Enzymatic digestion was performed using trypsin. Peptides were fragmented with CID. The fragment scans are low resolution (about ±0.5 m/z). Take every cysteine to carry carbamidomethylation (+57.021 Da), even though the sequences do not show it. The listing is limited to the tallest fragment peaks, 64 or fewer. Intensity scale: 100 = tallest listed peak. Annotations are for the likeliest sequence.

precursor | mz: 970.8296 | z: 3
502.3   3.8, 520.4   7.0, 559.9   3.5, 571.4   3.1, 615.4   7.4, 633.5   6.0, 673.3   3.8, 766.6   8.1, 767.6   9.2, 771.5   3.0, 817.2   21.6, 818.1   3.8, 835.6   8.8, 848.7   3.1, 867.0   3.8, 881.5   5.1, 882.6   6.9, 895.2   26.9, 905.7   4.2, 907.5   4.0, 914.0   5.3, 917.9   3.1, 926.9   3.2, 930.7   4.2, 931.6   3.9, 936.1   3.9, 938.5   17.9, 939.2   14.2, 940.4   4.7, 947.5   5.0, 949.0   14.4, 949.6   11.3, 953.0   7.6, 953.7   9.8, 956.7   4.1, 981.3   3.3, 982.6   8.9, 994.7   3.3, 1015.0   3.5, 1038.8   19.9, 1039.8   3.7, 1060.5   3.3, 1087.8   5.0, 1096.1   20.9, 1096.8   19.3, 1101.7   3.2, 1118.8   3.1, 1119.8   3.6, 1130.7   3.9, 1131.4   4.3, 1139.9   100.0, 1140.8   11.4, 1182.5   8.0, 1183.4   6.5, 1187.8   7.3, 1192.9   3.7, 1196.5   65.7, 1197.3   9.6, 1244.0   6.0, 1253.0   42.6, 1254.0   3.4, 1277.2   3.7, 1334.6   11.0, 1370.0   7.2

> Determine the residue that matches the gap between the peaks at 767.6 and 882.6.
The spacing comes out at 115.0. That corresponds to aspartate (D), residue mass 115.0.

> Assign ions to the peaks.
520.4 b5, 633.5 b6, 766.6 y14++, 767.6 y7, 817.2 y15++, 835.6 b8, 882.6 y8, 895.2 y17++, 938.5 y18++, 1038.8 y20++, 1096.1 y21++, 1101.7 y10-NH3, 1118.8 y10, 1139.9 y22++, 1196.5 y23++, 1253.0 y24++, 1334.6 y25++

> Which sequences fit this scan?
TAAYLLSDLSSGVTGENIHVDSGFHAIK[Label:13C(6)15N(2)]
Chance of being right: 0.99

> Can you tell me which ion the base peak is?
At m/z 1139.9: y22++, corresponding to the last 22 residues (SDLSSGVTGENIHVDSGFHAIK), charge 2+.

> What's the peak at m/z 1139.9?
Peak m/z 1139.9 -> y22++: the last 22 residues (SDLSSGVTGENIHVDSGFHAIK), charge 2+.

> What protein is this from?
Enoyl-[acyl-carrier-protein] reductase [NADPH] (NWMN_0881, A0A0H3K7V7), residues 229 to 256.

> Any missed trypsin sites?
There are none.